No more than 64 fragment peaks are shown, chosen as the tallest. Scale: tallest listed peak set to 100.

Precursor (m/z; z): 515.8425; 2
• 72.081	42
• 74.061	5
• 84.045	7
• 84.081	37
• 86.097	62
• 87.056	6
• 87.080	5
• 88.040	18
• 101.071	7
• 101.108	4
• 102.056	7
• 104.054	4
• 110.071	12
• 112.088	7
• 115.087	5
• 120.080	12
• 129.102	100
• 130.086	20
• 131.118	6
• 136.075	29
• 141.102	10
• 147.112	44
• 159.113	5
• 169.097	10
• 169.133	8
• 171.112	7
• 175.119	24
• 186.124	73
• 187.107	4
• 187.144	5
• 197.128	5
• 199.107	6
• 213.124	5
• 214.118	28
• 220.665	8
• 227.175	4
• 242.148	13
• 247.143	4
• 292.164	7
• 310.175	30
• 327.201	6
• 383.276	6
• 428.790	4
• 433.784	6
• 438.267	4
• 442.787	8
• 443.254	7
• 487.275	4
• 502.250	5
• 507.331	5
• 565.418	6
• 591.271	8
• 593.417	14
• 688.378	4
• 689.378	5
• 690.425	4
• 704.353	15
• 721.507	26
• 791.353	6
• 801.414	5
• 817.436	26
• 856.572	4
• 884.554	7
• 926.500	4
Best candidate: RLIPIKYK
Assignment confidence: 0.95
Lower-ranked matches: none in contention
Theoretical neutral mass: 1029.6699 Da
Mass error: +0.5 ppm
Protein: Myeloid differentiation primary response protein MyD88 (MYD88, Q99836)
Order not fixed by the main ion series: R1-I3, P4-I5
Fragment ions: y1-H2O (129.102) | imm(L/I) (86.097) | y1 (147.112) | imm(K-NH3) (84.081) | y2 (310.175) | imm(Y) (136.075) | b6 (721.507) | y1-NH3 (130.086) | b5 (593.417) | b7++ (442.787) | b7 (884.554) | imm(R-NH3) (112.088) | y2-H2O (292.164) | b7-H2O++ (433.784) | b3 (383.276) | a5 (565.418) | p-NH3++ (507.331) | a7 (856.572) | y3 (438.267) | imm(K) (101.108)

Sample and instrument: Species sampled: Homo sapiens. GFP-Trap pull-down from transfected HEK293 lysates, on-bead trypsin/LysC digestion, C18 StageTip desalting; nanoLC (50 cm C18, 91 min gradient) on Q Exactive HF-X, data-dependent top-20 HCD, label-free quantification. For digestion, trypsin was used. The fragmentation method was HCD, and the measurements were made on Q Exactive HF-X.